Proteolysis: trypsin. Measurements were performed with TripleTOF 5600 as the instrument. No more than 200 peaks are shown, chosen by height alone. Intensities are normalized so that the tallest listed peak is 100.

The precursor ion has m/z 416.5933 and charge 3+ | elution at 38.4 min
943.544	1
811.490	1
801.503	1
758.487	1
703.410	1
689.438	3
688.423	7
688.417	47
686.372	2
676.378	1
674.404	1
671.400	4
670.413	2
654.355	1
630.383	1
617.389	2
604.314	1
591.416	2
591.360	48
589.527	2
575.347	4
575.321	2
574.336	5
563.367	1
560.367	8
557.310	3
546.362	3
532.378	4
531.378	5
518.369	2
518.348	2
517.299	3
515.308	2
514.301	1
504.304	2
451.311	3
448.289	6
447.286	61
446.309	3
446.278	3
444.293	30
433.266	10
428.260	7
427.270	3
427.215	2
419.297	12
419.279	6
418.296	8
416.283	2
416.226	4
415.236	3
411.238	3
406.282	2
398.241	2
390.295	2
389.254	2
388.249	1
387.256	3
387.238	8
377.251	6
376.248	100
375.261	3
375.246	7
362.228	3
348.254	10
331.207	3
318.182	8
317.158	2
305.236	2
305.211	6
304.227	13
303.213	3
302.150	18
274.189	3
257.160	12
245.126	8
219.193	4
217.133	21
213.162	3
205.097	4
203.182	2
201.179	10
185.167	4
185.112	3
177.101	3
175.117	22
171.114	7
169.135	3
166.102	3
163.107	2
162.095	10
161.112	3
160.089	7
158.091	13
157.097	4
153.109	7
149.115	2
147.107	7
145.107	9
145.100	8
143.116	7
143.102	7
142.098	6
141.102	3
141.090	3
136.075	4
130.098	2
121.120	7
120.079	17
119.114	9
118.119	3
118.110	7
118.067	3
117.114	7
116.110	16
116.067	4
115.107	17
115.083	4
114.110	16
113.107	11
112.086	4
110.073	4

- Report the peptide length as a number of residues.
  Residue count: 9.

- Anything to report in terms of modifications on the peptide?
  Yes, it carries an iTRAQ 8-plex tag on the N-terminus.

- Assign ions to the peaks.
  y1 +R at 175.12, y2 +V at 274.19, y4 +GL at 444.29, y5 +F at 591.36, y6 +P at 688.42, y7 +L at 801.50, b1 +[+304.2054]-A at 376.25, b2 +A at 447.29, b3 +L at 560.37, y1-NH3 at 158.09, y2-NH3 at 257.16, y4-NH3 at 427.27, y5-NH3 at 574.34, y6-NH3 at 671.40, y8-NH3++ at 428.26, a1 at 348.25, a2 at 419.30, int(GL-CO) at 143.12, int(GL) at 171.11, int(FG-CO) at 177.10, int(FG) at 205.10, int(PF-CO) at 217.13, int(PF) at 245.13, int(PFG) at 302.15, int(FGL) at 318.18, int(LPFG) at 415.24, int(PFGLV) at 514.30, imm(R-NH3) at 112.09, cleaved tag at 305.21, tag reporter at 113.11, tag reporter at 114.11, tag reporter at 115.11, tag reporter at 116.11, tag reporter at 117.11, tag reporter at 118.11, tag reporter at 118.12, tag reporter at 119.11, tag reporter at 121.12, b1 M+1 at 377.25, b2 M+1 at 448.29

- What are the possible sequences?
  [+304.2054]-AALPFGLVR (very strong, 99%)

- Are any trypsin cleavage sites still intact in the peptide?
  Missed sites: 0.

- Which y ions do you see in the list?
  y1, y2, y4, y5, y6 and y7.

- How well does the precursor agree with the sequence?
  Calculation gives m/z 416.5974, hence an error of -9.9 ppm.